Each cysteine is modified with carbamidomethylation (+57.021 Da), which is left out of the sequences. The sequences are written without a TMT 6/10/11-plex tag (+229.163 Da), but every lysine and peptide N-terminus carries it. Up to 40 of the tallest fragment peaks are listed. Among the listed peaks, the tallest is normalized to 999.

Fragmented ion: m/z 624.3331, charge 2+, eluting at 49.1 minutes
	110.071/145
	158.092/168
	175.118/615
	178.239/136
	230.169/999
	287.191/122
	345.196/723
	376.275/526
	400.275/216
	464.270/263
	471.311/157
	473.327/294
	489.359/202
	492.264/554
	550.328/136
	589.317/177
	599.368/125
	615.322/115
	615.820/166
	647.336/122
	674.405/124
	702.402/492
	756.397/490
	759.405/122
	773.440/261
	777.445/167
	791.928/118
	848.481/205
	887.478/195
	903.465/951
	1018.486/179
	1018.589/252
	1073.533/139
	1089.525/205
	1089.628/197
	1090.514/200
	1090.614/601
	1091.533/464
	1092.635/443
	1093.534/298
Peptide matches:
1. DFPIANGER 0.99
Modified residues: only the fixed ones; Molecular formula: C52[13C]4H87N14[15N]O17; Calculated monoisotopic mass: 1246.6509 Da; Precursor mass error: +0.6 ppm; Measured neutral mass: 1246.652 Da; Stretches of unproven order: G7-E8
Ions assigned: 230.169 intact tag, 903.465 y8, 345.196 b1, 175.118 y1, 492.264 b2, 702.402 b4, 756.397 y7, 464.270 a2, 773.440 b5, 887.478 b6, 589.317 b3, 158.092 y1-NH3, 615.820 p-NH3^2, 1073.533 b8, 674.405 a4, 615.322 p-H2O^2

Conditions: Sampled organism(s): Felis catus. Recorded for this sample: material: kidney cortex. The proteins were cleaved with trypsin. Measurements were performed with Orbitrap Fusion Lumos as the instrument.